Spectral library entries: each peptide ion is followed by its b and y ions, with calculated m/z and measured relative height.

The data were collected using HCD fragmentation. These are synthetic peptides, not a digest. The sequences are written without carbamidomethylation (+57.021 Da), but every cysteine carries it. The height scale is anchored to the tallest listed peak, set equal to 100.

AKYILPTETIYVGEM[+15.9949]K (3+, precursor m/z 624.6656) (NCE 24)
[742.344, 100] y6, [480.212, 49] y4, [579.281, 42] y5, [589.371, 34] b5, [1017.562, 23] b9, [642.313, 21] y11++, [509.284, 13] b9++, [855.428, 13] y7
[371.676, 13] y6++, [476.287, 13] b4, [1130.646, 11] b10, [956.476, 10] y8, [916.514, 9] b8, [698.855, 8] y12++, [200.139, 8] b2, [294.148, 6] y2
[428.218, 5] y7++, [787.471, 4] b7, [1293.709, 4] b11, [423.191, 3] y3, [478.742, 3] y8++, [565.826, 3] b10++, [1085.518, 3] y9, [290.144, 3] y5++
[647.358, 3] b11++, [458.761, 2] b8++, [363.203, 2] b3, [147.113, 2] y1, [1186.566, 1] y10, [1283.619, 1] y11, [343.715, 1] b6++, [696.892, 1] b12++
[863.442, 1] b15++, [394.239, 1] b7++, [686.424, 1] b6, [836.929, 1] y14++

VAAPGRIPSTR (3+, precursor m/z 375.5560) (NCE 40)
[175.119, 100] y1, [460.251, 74] y4, [171.113, 61] b2, [442.259, 59] y8++, [513.296, 58] y10++, [477.778, 38] y9++, [573.336, 25] y5, [393.733, 17] y7++
[363.199, 5] y3

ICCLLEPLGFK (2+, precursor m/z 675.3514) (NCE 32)
[561.340, 100] y5, [1076.581, 84] y9, [803.466, 59] y7, [274.122, 47] b2, [916.550, 45] y8, [434.153, 38] b3, [690.382, 34] y6, [618.809, 20] y10++
[351.203, 18] y3, [1236.612, 13] y10, [547.237, 11] b4, [294.181, 6] y2, [147.113, 5] y1, [464.287, 4] y4, [538.794, 3] y9++, [660.321, 1] b5
[789.363, 1] b6

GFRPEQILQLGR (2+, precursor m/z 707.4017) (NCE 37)
[1053.605, 100] y9, [361.198, 41] b3, [175.119, 29] y1, [827.510, 24] y7, [828.436, 24] b7, [1069.579, 21] b9, [941.520, 20] b8, [715.352, 19] b6
[205.097, 15] b2, [586.367, 15] y5, [587.294, 13] b5, [699.451, 12] y6, [956.552, 12] y8, [527.306, 10] y9++, [1239.684, 9] b11, [232.140, 8] y2
[473.283, 8] y4, [345.224, 7] y3, [605.357, 7] y10++, [358.180, 6] b6++, [414.722, 5] b7++, [471.264, 5] b8++, [1182.663, 3] b10, [678.891, 2] y11++
[591.835, 2] b10++, [535.293, 1] b9++

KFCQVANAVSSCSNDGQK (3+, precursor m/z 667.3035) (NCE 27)
[982.389, 100] y9, [919.445, 63] b8, [460.226, 60] b8++, [895.357, 34] y8, [648.295, 26] y6, [848.408, 24] b7, [808.325, 23] y7, [1018.514, 17] b9
[424.708, 16] b7++, [663.328, 13] b5, [734.365, 13] b6, [1081.458, 12] y10, [332.193, 10] y3, [404.666, 9] y7++, [491.698, 9] y9++, [561.263, 7] y5
[553.277, 7] b10++, [367.686, 7] b6++, [147.113, 7] y1, [448.182, 5] y8++, [332.168, 4] b5++, [541.233, 4] y10++, [1105.546, 4] b10, [509.761, 4] b9++
[564.260, 3] b4, [447.220, 3] y4, [1266.538, 2] y12, [436.201, 1] b3, [1152.495, 1] y11, [1192.578, 1] b11

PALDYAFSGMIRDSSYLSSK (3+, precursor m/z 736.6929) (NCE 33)
[169.097, 100] b2, [1020.491, 68] y18++, [963.949, 60] y17++, [906.435, 52] y16++, [824.904, 48] y15++, [397.208, 42] b4, [321.177, 40] y3, [1056.009, 38] y19++
[234.145, 35] y2, [147.113, 31] y1, [789.385, 29] y14++, [282.181, 24] b3, [715.851, 15] y13++, [434.261, 14] y4, [672.335, 10] y12++, [1343.662, 9] y12
[560.271, 9] b5, [1577.763, 9] y14, [1430.694, 9] y13, [771.388, 7] y7, [719.345, 6] b13++

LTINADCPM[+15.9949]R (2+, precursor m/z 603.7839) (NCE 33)
[879.345, 100] y7, [215.139, 68] b2, [579.238, 60] y4, [765.302, 56] y6, [694.265, 54] y5, [992.429, 38] y8, [419.207, 30] y3, [1093.476, 11] y9
[175.119, 11] y1, [440.176, 6] y7++, [513.303, 6] b5, [496.718, 2] y8++

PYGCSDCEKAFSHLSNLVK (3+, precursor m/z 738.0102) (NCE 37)
[147.113, 100] y1, [261.123, 74] b2, [560.340, 57] y5, [246.181, 49] y2, [318.145, 44] b3, [976.454, 41] y17++, [673.424, 40] y6, [1115.621, 38] y10
[897.515, 37] y8, [1044.584, 33] y9, [810.483, 29] y7, [680.234, 26] b6, [770.303, 23] b13++, [359.265, 17] y3, [1243.716, 16] y11, [478.175, 15] b4
[927.383, 15] b16++, [473.308, 15] y4, [1057.985, 14] y18++, [969.308, 12] b8, [622.362, 10] y11++, [867.928, 9] y15++, [826.845, 8] b14++, [405.745, 7] y7++
[766.898, 7] y13++, [449.261, 6] y8++, [870.361, 6] b15++, [983.925, 6] b17++, [947.943, 6] y16++, [584.724, 6] b10++, [1372.758, 5] y12, [1532.789, 5] y13